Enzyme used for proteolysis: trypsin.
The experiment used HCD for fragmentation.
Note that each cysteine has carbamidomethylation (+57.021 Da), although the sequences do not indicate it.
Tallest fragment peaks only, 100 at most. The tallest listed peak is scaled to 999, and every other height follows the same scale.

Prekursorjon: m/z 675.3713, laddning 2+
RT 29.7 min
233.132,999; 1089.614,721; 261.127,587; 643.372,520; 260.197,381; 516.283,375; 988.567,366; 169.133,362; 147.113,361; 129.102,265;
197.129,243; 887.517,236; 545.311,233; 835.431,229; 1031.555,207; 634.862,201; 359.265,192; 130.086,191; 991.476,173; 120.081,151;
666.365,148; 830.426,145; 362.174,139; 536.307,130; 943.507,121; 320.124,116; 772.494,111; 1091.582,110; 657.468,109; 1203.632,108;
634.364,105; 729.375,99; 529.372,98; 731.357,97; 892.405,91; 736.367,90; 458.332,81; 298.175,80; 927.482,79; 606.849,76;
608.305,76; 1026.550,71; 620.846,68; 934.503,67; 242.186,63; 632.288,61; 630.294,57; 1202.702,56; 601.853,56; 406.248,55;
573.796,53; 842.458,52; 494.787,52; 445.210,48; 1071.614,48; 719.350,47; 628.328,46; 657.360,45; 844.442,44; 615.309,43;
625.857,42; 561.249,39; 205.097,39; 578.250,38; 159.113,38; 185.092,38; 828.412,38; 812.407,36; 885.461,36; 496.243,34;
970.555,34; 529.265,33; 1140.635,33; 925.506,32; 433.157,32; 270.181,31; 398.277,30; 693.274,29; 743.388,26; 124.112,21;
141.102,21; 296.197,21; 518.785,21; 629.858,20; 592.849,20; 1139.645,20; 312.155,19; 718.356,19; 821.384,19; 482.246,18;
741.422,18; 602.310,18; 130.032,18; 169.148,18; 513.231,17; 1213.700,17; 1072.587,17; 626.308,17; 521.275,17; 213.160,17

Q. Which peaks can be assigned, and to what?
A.
129.102 → y1-H2O
130.086 → y1-NH3
147.113 → y1
197.129 → b2-CH4SO
213.160 → int(VL)
233.132 → a2
242.186 → y2-H2O
260.197 → y2
261.127 → b2
270.181 → int(AVV)
298.175 → b3-CH4SO
359.265 → y3
362.174 → b3
398.277 → int(KAVV)
433.157 → int(TTDD)
445.210 → b4-H2O
458.332 → y4
494.787 → y9²⁺
496.243 → b9²⁺
529.372 → y5
536.307 → y10-H2O²⁺
545.311 → y10²⁺
578.250 → b5
592.849 → y11-H2O²⁺
601.853 → y11²⁺
602.310 → b11²⁺
643.372 → parent-CH4SO²⁺
657.468 → y6
666.365 → parent-H2O²⁺
693.274 → b6
772.494 → y7
828.412 → b8-CH4SO
887.517 → y8
892.405 → b8
927.482 → b9-CH4SO
970.555 → y9-H2O
988.567 → y9
991.476 → b9
1026.550 → b10-CH4SO
1071.614 → y10-H2O
1072.587 → y10-NH3
1089.614 → y10
1202.702 → y11
1203.632 → b11

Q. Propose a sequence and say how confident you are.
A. M[Oxidation]LTTDDKAVVLK - 99%

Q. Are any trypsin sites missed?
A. No cut occurred after K7, so the count is 1.

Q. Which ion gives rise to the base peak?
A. Assignment for m/z 233.132: a2, i.e. the first 2 residues (ML), charge 1+, minus CO.